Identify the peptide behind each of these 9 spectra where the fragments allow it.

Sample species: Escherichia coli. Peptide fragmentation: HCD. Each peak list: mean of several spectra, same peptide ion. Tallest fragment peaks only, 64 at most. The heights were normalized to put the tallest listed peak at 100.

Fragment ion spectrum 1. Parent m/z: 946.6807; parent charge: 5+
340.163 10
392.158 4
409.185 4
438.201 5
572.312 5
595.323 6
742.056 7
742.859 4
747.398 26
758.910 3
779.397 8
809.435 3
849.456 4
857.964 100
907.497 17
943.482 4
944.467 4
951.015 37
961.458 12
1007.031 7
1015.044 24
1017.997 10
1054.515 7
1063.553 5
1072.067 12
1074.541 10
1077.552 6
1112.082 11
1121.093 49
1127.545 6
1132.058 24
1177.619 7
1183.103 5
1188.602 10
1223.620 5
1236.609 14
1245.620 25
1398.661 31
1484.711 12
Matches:
#1 GVSFEIEHVEKDNPPQDLIDLNPNQSVPTLVDRELTLWESR 90%
Mods: none | Theoretical neutral mass: 4728.3671 Da | Matched intensity: 75% | Protein's organism: Escherichia coli | Order taken from the database: G1-E10, K11-N13, P14-D17, L30-D32, R33-R41
Ion assignments: 340.163 internal PNQ; 438.201 internal PPQD; 572.312 y14³⁺; 595.323 y9²⁺; 742.859 b13²⁺; 747.398 y19³⁺; 758.910 y12²⁺; 809.435 y13²⁺; 849.456 y14-NH3²⁺; 857.964 y14²⁺; 907.497 y15²⁺; 951.015 y16²⁺; 961.458 b17²⁺; 1015.044 y17²⁺; 1017.997 b18²⁺; 1063.553 y18-NH3²⁺; 1072.067 y18²⁺; 1074.541 b19²⁺; 1112.082 y19-NH3²⁺; 1127.545 b10; 1132.058 b20²⁺; 1177.619 y20²⁺; 1183.103 precursor⁴⁺; 1188.602 b21²⁺; 1236.609 b22-H2O²⁺; 1245.620 b22²⁺; 1484.711 b13

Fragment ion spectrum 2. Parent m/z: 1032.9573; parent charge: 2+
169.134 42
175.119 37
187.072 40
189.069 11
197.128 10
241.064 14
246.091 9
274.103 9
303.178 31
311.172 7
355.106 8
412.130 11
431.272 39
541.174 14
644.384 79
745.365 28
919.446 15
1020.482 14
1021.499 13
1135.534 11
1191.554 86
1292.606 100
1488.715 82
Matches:
#1 GMGESN(deam)PVTGNTC(cam)DNVKQR 99%
Mods: deamidation on N6 and carbamidomethylation on C13 | Theoretical neutral mass: 2063.9001 Da | Matched intensity: 87% | Protein's organism: Escherichia coli | Order taken from the database: G1-M2, E4-N6, P7-V8, G10-N11, C13-D14, N15-V16
Ion assignments: 169.134 internal PV-CO; 175.119 y1; 187.072 internal GE; 189.069 b2; 197.128 internal PV; 246.091 b3; 274.103 internal GES; 303.178 y2; 431.272 y3; 644.384 y5; 919.446 y7; 1020.482 y8; 1021.499 y8 iso1; 1191.554 y10; 1292.606 y11; 1488.715 y13

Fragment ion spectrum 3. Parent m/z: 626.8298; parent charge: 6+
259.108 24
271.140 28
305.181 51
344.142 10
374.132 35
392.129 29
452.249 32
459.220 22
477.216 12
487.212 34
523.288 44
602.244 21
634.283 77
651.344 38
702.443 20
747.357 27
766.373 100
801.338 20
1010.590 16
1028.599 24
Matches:
#1 GNVINLSLGFSHPVDHQLPAGITAEC(cam)PTQTEIVLK 60%
#2 something unlisted 40%
Ion assignments: 271.140 b3; 702.443 y6; 1010.590 y9-H2O; 1028.599 y9

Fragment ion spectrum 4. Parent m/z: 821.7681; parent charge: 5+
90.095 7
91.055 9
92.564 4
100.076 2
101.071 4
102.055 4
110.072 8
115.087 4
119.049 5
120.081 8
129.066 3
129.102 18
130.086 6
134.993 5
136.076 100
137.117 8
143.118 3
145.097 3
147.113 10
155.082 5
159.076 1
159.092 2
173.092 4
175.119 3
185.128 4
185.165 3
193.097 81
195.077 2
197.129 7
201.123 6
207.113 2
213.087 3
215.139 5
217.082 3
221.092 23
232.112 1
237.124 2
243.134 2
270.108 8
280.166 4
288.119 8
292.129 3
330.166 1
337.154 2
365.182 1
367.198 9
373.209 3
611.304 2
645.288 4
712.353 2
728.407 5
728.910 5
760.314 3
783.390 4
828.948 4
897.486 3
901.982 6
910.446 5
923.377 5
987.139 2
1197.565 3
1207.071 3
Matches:
#1 GYATDIEMIGIEDGIVEFHRNN(deam)ETTSC(cam)KYDYDGYK 30%
#2 GYATDIEMIGIEDGIVEFHRN(deam)NETTSC(cam)KYDYDGYK 30%
#3 something unlisted 40%
Ion assignments (top candidate): 102.055 imm(E); 110.072 imm(H); 120.081 imm(F); 129.102 y1-H2O; 130.086 y1-NH3; 136.076 imm(Y); 145.097 internal AT-CO; 147.113 y1; 155.082 internal AT-H2O; 173.092 internal AT; 193.097 a2; 215.139 internal IE-CO; 217.082 internal TD; 221.092 b2; 243.134 internal IE; 270.108 internal ATD-H2O; 288.119 internal ATD; 292.129 b3; 330.166 internal TDI; 367.198 y3; 645.288 y5; 760.314 y6; 923.377 y7

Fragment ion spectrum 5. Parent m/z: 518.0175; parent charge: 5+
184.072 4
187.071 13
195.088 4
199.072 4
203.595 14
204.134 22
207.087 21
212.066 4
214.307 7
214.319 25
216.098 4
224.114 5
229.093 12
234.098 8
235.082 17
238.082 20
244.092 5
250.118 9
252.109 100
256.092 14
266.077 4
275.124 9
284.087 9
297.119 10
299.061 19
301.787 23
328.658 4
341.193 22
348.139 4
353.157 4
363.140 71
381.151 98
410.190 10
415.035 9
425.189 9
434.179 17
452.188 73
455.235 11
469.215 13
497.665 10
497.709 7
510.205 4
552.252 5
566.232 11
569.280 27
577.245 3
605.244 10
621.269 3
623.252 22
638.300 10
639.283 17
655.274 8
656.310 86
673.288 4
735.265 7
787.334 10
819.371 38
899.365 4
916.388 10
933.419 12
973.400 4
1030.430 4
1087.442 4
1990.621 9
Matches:
#1 HNEANGEEN(deam)RDGTNNNYSNNHGK 40%
#2 HNEANGEENRDGTN(deam)NNYSNNHGK 35%
#3 HNEANGEENRDGTNN(deam)NYSNNHGK 20%
Protein's organism: Escherichia coli
Ion assignments (top candidate): 187.071 internal GE; 195.088 internal HG; 204.134 y2; 216.098 internal TN; 224.114 a2; 229.093 internal NN; 234.098 b2-H2O; 235.082 b2-NH3; 244.092 internal NE; 252.109 b2; 328.658 y6²⁺; 341.193 y3; 353.157 a3; 363.140 b3-H2O; 381.151 b3; 410.190 y7²⁺; 434.179 b4-H2O; 452.188 b4; 455.235 y4; 552.252 y5-NH3; 566.232 b5; 569.280 y5; 605.244 b6-H2O; 623.252 b6; 638.300 y6-H2O; 639.283 y6-NH3; 655.274 y17³⁺; 656.310 y6; 735.265 b7-NH3; 787.334 y14-NH3²⁺; 819.371 y7; 916.388 y8-NH3; 933.419 y8; 973.400 y17-H2O²⁺; 1030.430 y9-NH3

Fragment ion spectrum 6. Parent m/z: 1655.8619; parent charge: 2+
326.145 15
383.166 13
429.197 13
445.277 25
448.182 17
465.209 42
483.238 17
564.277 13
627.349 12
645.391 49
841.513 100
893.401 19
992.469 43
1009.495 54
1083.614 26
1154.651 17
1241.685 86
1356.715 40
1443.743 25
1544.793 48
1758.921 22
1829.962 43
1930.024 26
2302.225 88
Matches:
#1 GIEEVGPNNVPYIVATITSN(deam)SAGGQPVSLANLK 90%
Mods: deamidation on N20 | Theoretical neutral mass: 3309.7093 Da | Matched intensity: 85% | Protein's organism: Escherichia coli | Order taken from the database: G1-E4, V5-V10, P11-V14, T16-I17, G23-Q25, P26-V27, S28-L29, A30-K33
Ion assignments: 326.145 internal PNN; 383.166 internal GPNN; 429.197 b4; 445.277 y4; 645.391 y6; 841.513 y8; 893.401 b9-NH3; 992.469 b10-NH3; 1009.495 b10; 1083.614 y11; 1154.651 y12; 1241.685 y13; 1356.715 y14; 1443.743 y15; 1544.793 y16; 1758.921 y18; 1829.962 y19; 2302.225 y23

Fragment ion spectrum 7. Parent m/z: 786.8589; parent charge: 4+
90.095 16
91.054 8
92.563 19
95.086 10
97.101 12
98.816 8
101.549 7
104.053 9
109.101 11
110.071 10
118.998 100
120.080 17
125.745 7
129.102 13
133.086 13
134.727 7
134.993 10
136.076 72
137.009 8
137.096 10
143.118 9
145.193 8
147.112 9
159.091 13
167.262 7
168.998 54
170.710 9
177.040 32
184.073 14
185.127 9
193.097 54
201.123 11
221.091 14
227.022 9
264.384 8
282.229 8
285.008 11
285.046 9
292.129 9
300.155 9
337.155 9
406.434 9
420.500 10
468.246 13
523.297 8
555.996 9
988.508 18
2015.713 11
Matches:
#1 GYATDIEMIGIEDGIVEFHRN(deam)N(deam)ETTSCK 60%
#2 something unlisted 40%
Ion assignments: 104.053 imm(M); 110.071 imm(H); 120.080 imm(F); 129.102 y1-H2O; 136.076 imm(Y); 147.112 y1; 193.097 a2; 221.091 b2; 292.129 b3; 300.155 internal GIE; 337.155 y3

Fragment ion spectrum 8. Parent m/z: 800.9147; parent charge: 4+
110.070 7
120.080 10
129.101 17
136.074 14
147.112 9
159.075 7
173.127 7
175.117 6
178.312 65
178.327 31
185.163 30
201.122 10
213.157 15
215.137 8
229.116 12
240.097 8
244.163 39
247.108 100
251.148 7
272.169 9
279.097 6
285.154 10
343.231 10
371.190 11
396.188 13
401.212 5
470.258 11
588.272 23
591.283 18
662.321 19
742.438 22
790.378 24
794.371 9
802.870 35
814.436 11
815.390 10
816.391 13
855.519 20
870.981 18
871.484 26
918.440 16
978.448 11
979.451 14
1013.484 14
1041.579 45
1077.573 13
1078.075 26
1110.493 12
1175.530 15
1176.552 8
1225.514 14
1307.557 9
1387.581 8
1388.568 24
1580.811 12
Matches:
#1 HIGPDAAQQQEMLNAVGAQSLN(deam)ALTGQIVPK 90%
Mods: deamidation on N22 | Theoretical neutral mass: 3199.6296 Da | Matched intensity: 38% | Protein's organism: Escherichia coli | Order taken from the database: H1-I2, G3-A6, M12-A15, V16-L21, N22-A23, T25-I28
Ion assignments: 110.070 imm(H); 129.101 y1-H2O; 147.112 y1; 244.163 y2; 251.148 b2; 285.154 internal NAV; 343.231 y3; 588.272 b11²⁺; 591.283 b6; 662.321 b7; 742.438 y7; 790.378 b8; 802.870 b15²⁺; 855.519 y8; 918.440 b9; 1041.579 y10; 1078.075 y21²⁺; 1175.530 b11; 1176.552 b11 iso1

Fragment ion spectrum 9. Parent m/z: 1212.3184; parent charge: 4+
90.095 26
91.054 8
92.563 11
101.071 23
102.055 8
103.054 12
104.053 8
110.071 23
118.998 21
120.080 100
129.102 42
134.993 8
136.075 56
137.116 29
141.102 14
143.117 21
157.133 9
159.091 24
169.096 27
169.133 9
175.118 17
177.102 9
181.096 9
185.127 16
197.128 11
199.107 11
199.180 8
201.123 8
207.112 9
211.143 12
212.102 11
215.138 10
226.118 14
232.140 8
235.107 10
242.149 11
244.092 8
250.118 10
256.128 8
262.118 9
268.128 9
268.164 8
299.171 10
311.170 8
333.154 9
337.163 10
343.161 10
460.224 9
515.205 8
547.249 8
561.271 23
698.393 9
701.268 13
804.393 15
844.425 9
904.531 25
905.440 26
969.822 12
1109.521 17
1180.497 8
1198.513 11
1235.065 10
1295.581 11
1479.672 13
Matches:
#1 GN(deam)GFATYRNTDFFGLVDGLNFAVQYQGKNGNPSGEGFTSGVTNNGR 45%
#2 GNGFATYRN(deam)TDFFGLVDGLNFAVQYQGKNGNPSGEGFTSGVTNNGR 5%
#3 GNGFATYRNTDFFGLVDGLNFAVQYQGKN(deam)GNPSGEGFTSGVTNNGR 5%
#4 something unlisted 45%
Ion assignments (top candidate): 101.071 imm(Q); 102.055 imm(E); 120.080 imm(F); 136.075 imm(Y); 175.118 y1; 232.140 y2; 244.092 internal GEG; 299.171 internal AVQ; 333.154 internal NFA; 460.224 y4; 561.271 y5; 804.393 y8; 905.440 y9; 1109.521 y11; 1180.497 b11-H2O; 1198.513 b11; 1295.581 y13; 1479.672 y15